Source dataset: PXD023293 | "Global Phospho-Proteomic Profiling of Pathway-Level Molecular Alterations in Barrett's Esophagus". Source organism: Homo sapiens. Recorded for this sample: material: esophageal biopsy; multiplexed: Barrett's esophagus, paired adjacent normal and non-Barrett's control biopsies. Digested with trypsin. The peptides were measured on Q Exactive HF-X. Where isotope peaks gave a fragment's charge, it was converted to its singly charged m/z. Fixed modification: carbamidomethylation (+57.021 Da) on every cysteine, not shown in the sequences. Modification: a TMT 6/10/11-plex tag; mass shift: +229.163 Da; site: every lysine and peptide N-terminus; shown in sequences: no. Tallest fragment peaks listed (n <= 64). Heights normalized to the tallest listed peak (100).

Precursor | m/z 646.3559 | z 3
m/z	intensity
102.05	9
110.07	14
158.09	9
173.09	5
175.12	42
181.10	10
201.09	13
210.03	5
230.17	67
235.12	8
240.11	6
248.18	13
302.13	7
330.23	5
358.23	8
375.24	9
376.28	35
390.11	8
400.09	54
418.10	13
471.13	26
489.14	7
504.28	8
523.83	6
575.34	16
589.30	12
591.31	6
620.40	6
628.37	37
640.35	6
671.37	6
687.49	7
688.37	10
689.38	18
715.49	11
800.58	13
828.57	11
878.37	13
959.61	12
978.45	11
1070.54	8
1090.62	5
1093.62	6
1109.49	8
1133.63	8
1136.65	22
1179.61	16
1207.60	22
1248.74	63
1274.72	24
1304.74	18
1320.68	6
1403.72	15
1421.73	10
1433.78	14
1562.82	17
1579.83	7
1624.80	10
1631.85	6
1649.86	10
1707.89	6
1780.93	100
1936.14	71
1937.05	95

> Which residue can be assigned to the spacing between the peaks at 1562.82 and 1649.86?
Observed difference: 87.04. Matching residue: serine (S). Residue mass: 87.03.

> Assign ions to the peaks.
175.12 -> y1 +R, 375.24 -> y3 +SL, 504.28 -> y4 +E, 978.45 -> y9, 1109.49 -> y10 +M, 1579.83 -> y12 +KL, 358.23 -> b1 +Q, 715.49 -> b2 +K, 828.57 -> b3 +L, 959.61 -> b4 +M, 523.83 -> b5++ +S, 1304.74 -> b8 +SGN, 1433.78 -> b9 +E, 1562.82 -> b10 +E, 1649.86 -> b11 +S, 158.09 -> y1-NH3, 1631.85 -> b11-H2O, 330.23 -> a1, 687.49 -> a2, 800.58 -> a3, 640.35 -> p-H2O+++, 1937.05 -> p, 102.05 -> immonium E, 230.17 -> tag ion

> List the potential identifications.
QKLMSSGNEESLR (99%)

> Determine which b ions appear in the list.
b1, b2, b3, b4, b5, b8, b9, b10 and b11.